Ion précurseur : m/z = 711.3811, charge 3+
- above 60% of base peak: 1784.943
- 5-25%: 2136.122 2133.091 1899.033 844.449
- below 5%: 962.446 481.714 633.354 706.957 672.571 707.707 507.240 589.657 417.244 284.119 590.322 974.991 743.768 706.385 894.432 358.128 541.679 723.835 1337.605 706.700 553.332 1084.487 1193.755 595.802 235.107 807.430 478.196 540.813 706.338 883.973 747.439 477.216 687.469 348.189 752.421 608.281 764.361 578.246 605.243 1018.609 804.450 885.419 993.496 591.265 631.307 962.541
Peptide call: unknown
Neutral mass: 2131.121 Da

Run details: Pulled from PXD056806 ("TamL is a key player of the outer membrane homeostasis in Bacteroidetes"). Sample: Flavobacterium johnsoniae. Peptides were produced with trypsin as the protease. The instrument was timsTOF Pro.